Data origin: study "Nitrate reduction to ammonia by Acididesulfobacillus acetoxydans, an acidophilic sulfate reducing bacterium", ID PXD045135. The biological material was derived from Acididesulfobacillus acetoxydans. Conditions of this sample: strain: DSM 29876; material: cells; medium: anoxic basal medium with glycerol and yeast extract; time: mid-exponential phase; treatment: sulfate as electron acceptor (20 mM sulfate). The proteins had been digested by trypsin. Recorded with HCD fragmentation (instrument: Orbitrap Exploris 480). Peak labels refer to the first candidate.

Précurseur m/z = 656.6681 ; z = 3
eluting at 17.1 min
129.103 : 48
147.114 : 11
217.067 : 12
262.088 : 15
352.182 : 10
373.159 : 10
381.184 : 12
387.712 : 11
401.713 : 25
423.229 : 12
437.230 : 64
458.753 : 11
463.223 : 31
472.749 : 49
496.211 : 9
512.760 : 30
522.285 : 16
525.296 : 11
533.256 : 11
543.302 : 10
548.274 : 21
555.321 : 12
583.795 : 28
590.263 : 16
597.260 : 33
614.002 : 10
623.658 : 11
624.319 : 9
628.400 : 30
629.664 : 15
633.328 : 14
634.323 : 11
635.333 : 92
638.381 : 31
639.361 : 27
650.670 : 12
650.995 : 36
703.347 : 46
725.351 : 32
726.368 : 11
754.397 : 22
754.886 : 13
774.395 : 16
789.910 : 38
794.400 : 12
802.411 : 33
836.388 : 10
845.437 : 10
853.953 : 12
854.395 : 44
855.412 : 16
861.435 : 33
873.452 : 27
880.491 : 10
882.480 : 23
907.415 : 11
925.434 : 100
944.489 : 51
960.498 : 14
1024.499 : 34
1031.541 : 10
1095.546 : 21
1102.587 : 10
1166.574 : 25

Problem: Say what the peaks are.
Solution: 147.11: y1 +K; 381.18: y3 +M[+15.9949]S; 496.21: y4 +D; 597.26: y5 +T; 725.35: y6 +K; 854.40: y7 +E; 925.43: y8 +A; 463.22: y8²⁺; 1024.50: y9 +V; 512.76: y9²⁺; 1095.55: y10 +A; 548.27: y10²⁺; 1166.57: y11 +A; 583.80: y11²⁺; 633.33: y12²⁺ +V; 754.40: y14²⁺ +EL; 789.91: y15²⁺ +A; 853.95: y16²⁺ +K; 262.09: b2 +M[+15.9949]N; 590.26: b5 +KAE; 703.35: b6 +L; 352.18: b6²⁺; 802.41: b7 +V; 401.71: b7²⁺; 873.45: b8 +A; 437.23: b8²⁺; 944.49: b9 +A; 472.75: b9²⁺; 522.29: b10²⁺ +V; 794.40: b15²⁺; 129.10: y1-H2O; 533.26: y5-CH4SO; 836.39: y7-H2O; 861.44: y8-CH4SO; 907.42: y8-H2O; 960.50: y9-CH4SO; 1031.54: y10-CH4SO; 1102.59: y11-CH4SO; 624.32: y12-H2O²⁺; 845.44: y16-NH3²⁺; 373.16: b3-NH3; 880.49: b9-CH4SO; 635.33: parent-CH4SO³⁺; 650.67: parent-H2O³⁺; 651.00: parent-NH3³⁺

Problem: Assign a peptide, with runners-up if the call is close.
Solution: M[+15.9949]NKAELVAAVAEKTDM[+15.9949]SK
Confidence: confident

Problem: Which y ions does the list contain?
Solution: y1, y3, y4, y5, y6, y7, y8, y9, y10, y11, y12, y14, y15 and y16.

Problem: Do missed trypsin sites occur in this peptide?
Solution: The missed-cleavage count is 2, with no cut after K3 and K13.

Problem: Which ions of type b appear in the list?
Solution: b2, b5, b6, b7, b8, b9, b10 and b15.